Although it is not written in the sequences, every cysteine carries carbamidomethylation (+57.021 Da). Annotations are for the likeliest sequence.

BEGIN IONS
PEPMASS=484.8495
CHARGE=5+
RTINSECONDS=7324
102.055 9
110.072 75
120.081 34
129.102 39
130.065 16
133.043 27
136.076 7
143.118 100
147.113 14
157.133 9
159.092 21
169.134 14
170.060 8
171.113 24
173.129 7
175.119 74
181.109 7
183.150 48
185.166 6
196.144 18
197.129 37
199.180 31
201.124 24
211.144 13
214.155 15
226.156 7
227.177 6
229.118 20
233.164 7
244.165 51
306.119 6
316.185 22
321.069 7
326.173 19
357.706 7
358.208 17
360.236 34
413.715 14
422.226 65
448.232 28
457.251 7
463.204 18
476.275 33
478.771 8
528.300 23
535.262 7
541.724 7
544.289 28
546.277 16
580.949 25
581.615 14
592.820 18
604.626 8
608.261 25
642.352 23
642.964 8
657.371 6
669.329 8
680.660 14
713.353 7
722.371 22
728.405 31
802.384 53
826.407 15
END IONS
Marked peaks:
175.12 y1 +R
360.24 y3 +GK
159.09 y4^3 +D
316.19 y5^2 +R
422.23 y7^2 +PD
478.77 y8^2 +L
528.30 y9^2 +V
592.82 y10^2 +E
642.35 y11^2 +V
722.37 y12^2 +C
802.38 y13^2 +C
535.26 y13^3
580.95 y14^3 +H
604.63 y15^3 +A
642.96 y16^3 +D
680.66 y17^3 +L
171.11 b2 +GI
457.25 y4-H2O
826.41 y7-NH3
413.72 y7-NH3^2
143.12 a2
183.15 internal IP-CO
199.18 internal II-CO
201.12 internal LD-CO
211.14 internal IP
227.18 internal II
229.12 internal LD
321.07 internal CC
326.17 internal PLD
669.33 internal PDRDGK
102.06 E immonium
110.07 H immonium
133.04 C(cam) immonium
Top hit: GIIPLDAHCCVEVLPDRDGKR 0.99
Mass error: +0.4 ppm
Explained intensity: 62%
Species: Homo sapiens
Precursor neutral mass: 2419.211 Da
Residues the ladder does not order: G1-I2, I3-P4, P15-D16, G19-K20

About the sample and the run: The sample analysed here came from Homo sapiens. Recorded for this sample: material: peripheral blood mononuclear cells; treatment: untreated control; extract: nuclear proteins; method: Q Exactive LC-MS/MS. Protein cleavage by trypsin. Fragmentation technique: HCD.